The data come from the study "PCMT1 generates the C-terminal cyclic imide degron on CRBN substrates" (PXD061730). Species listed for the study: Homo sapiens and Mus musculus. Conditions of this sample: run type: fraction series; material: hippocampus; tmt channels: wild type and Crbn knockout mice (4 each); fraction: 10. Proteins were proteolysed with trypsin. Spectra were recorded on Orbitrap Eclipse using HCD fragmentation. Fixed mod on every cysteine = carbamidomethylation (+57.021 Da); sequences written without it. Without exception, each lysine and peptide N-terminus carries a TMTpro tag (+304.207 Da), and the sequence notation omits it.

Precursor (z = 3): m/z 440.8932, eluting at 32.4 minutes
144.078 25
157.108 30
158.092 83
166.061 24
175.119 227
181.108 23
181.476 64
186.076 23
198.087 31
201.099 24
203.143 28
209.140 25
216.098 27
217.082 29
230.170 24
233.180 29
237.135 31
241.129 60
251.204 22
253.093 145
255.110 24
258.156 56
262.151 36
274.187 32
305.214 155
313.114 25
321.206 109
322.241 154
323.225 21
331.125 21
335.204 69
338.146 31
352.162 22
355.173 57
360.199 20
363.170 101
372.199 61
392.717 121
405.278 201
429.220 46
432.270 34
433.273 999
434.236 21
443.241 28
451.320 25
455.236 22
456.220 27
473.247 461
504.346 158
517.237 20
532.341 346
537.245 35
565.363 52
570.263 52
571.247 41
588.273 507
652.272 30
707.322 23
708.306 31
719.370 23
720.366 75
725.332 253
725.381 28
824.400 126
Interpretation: QVHDTNM[Oxidation]R (high, 99%)
Modifications: oxidation on M7
Monoisotopic mass: 1319.6577 Da
Precursor mass error: +0.1 ppm
Bond coverage: 6 of 7
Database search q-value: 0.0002
Measured neutral mass: 1319.658 Da
Annotated peaks: y1 at 175.12, y4 at 537.25, y5 at 652.27, b1 at 433.27, b2 at 532.34, b3++ at 335.20, b4++ at 392.72, b5++ at 443.24, y1-H2O at 157.11, y1-NH3 at 158.09, y2-CH4SO at 258.16, y3-CH4SO at 372.20, y4-CH4SO at 473.25, y5-CH4SO at 588.27, y6-CH4SO at 725.33, y7-CH4SO at 824.40, b5-H2O++ at 434.24, a1 at 405.28, a2 at 504.35, TN-H2O internal at 198.09, VH-CO internal at 209.14, TN internal at 216.10, DT internal at 217.08, VH internal at 237.14, HD internal at 253.09, DTN-H2O internal at 313.11, DTN internal at 331.13, VHD internal at 352.16, whole tag at 305.21